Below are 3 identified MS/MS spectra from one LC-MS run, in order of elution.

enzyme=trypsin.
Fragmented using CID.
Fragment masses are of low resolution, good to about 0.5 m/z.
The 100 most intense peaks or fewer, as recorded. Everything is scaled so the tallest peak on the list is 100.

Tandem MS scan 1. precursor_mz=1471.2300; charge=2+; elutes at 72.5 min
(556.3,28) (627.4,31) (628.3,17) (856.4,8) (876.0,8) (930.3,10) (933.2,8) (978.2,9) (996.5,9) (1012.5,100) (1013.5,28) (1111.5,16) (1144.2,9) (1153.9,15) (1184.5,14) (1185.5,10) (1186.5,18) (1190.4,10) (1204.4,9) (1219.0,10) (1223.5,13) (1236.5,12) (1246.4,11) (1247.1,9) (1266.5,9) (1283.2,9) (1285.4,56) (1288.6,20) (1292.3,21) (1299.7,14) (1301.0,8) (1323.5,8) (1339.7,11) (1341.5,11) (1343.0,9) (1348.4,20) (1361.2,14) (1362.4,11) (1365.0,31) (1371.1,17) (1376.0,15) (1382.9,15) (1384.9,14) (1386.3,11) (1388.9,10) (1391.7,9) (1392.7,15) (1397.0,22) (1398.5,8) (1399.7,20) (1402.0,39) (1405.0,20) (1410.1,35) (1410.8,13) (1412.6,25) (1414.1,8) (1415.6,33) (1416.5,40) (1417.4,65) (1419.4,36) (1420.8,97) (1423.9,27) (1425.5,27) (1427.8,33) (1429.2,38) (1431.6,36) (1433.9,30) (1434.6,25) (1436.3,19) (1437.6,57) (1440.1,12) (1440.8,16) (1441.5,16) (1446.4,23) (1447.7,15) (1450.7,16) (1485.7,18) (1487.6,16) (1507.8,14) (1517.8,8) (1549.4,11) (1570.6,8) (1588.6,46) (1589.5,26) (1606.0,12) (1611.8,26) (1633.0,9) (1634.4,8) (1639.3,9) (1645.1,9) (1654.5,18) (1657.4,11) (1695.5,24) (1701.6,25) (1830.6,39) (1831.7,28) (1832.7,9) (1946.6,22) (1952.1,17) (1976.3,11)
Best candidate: IVEYLQSYDEITAMTGDGVNDAPALKK - 0.99
Mods: none | Chemical formula: C129H205N31O45S | Theoretical neutral mass: 2940.4427 Da | Precursor error: +0.9 ppm | Neutral mass: 2940.445 Da
Peak labels: 1012.5 is y10; 1437.6 is b12-NH3; 1285.4 is y13; 1588.6 is y16; 1416.5 is y14; 1830.6 is y18; 1365.0 is y25++; 627.4 is y6; 1013.5 is y10 M+1; 556.3 is y5; 1831.7 is y18 M+1; 1589.5 is y16 M+1; 1701.6 is y17; 628.3 is y6 M+1; 1111.5 is b9; 1487.6 is y15; 1184.5 is y12; 1219.0 is y23++; 1185.5 is y12 M+1; 978.2 is b8-H2O; 996.5 is b8; 1570.6 is y16-H2O; 856.4 is y8

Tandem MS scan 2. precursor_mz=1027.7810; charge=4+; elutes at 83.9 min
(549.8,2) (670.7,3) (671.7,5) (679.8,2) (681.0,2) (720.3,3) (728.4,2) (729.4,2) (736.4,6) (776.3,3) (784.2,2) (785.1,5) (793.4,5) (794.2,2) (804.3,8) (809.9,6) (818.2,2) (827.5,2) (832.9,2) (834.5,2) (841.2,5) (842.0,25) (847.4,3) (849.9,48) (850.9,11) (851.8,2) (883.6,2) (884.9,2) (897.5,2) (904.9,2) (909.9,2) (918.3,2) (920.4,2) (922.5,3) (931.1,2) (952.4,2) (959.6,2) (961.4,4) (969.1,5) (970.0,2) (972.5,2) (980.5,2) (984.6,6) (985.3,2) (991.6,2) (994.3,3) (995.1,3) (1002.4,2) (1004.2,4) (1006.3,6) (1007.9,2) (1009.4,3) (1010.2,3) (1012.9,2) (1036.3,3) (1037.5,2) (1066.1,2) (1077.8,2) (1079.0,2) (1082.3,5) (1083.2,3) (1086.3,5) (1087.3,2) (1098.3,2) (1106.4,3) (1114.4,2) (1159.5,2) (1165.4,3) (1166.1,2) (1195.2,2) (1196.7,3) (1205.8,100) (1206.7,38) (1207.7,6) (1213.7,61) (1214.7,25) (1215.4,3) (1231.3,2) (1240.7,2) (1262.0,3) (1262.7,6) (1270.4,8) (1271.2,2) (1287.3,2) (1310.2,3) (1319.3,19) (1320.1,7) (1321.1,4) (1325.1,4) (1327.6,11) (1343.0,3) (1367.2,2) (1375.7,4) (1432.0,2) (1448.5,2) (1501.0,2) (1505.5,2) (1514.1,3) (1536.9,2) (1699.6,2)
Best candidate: HLEGM[Oxidation]SDQAIMELNLPTGIPIVYELDQNLKPTKPMR - 0.85; alternatively HLEGMSDQAIM[Oxidation]ELNLPTGIPIVYELDQNLKPTKPMR - 0.05
Mods: oxidation on M5 | Chemical formula: C180H295N47O56S3 | Theoretical neutral mass: 4107.0843 Da | Precursor error: +2.6 ppm | Neutral mass: 4107.095 Da
Peak labels (best match): 1205.8 is y21++; 849.9 is b15++; 842.0 is y22+++; 1319.3 is y23++; 1327.6 is y11; 1270.4 is b23++; 1375.7 is y24++

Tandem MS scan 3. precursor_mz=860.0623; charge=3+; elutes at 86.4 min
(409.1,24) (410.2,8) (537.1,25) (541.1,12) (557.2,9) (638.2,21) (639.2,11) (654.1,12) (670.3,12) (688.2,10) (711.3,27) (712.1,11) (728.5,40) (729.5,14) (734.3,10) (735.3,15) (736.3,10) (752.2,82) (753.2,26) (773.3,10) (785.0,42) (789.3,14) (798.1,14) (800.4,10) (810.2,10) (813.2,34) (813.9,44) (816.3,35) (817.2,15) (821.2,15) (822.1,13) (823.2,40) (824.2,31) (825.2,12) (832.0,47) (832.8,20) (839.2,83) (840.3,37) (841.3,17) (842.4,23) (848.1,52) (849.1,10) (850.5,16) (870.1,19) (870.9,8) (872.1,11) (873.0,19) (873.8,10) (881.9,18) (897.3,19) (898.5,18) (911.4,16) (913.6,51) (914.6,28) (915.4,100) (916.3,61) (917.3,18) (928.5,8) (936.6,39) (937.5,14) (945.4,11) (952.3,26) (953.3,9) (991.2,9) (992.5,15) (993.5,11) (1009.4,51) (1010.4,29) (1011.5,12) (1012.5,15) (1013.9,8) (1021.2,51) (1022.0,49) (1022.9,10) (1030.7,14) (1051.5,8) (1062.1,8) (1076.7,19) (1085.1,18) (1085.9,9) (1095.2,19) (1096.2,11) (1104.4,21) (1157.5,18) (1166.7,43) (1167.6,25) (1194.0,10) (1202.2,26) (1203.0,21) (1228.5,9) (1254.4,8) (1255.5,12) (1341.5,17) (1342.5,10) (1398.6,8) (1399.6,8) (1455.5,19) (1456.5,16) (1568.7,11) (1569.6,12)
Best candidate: HSSGGGGGGAGGGGGSMGGGGSGFISGRRSR - 0.99
Mods: none | Chemical formula: C99H160N42O38S | Theoretical neutral mass: 2577.1599 Da | Precursor error: +2.0 ppm | Neutral mass: 2577.165 Da
Peak labels: 839.2 is b12; 785.0 is y16++; 728.5 is b21++; 840.3 is b12 M+1; 813.2 is y17++; 1569.6 is y16 M+1; 654.1 is b9; 1568.7 is y16; 1228.5 is b17; 1399.6 is b20